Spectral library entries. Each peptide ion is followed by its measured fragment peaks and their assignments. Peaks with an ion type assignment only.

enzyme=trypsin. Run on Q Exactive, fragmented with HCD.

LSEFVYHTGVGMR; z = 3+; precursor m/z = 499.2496
120.081(100) [Imm-F]
136.076(64) [Imm-Y]
158.092(15) [y1-NH3]
173.128(43) [a2]
175.119(58) [y1]
183.113(14) [b2-H2O]
189.087(13) [int. SE-CO]
201.123(19) [b2]
217.081(33) [int. SE]
249.123(16) [int. EF-CO]
277.117(13) [int. EF]
301.130(16) [int. YH]
363.179(7) [y3]
364.149(19) [int. SEF]
519.270(23) [y5]
620.318(37) [y6]
757.375(29) [y7]
920.439(29) [y8]
Match probability: 99%

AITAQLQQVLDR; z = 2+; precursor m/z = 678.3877
157.133(76) [a2]
158.092(14) [y1-NH3]
175.119(100) [y1]
185.128(45) [b2]
268.165(26) [b3-H2O]
286.176(15) [b3]
630.360(17) [y5]
758.416(32) [y6]
871.498(31) [y7]
999.556(20) [y8]
1070.600(15) [y9]
1171.638(21) [y10]
Match probability: 99%

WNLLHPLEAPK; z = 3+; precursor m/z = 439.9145
129.102(54) [y1-H2O]
130.086(16) [y1-NH3]
147.112(21) [y1]
159.091(100) [Imm-W]
226.154(13) [y2-H2O]
244.165(42) [y2]
284.102(14) [b2-NH3]
301.129(5) [b2]
315.202(12) [y3]
340.186(13) [int. PLE]
364.235(6) [int. LLH]
411.223(17) [int. PLEA]
444.247(9) [y4]
557.334(10) [y5]
654.382(31) [y6]
Match probability: 99%

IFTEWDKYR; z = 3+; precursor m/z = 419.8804
120.081(100) [Imm-F]
136.076(26) [Imm-Y]
158.091(5) [y1-NH3]
159.091(15) [Imm-W]
175.119(27) [y1]
233.164(9) [a2]
338.182(5) [y2]
466.277(13) [y3]
581.304(10) [y4]
767.382(16) [y5]
896.425(7) [y6]
Match probability: 99%

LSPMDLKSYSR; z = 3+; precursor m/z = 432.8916
136.076(100) [Imm-Y]
158.092(18) [y1-NH3]
173.128(27) [a2]
175.119(64) [y1]
201.124(13) [b2]
344.127(16) [int. PMD]
512.246(24) [y4]
640.345(9) [y5]
753.431(8) [y6]
868.453(12) [y7]
Match probability: 99%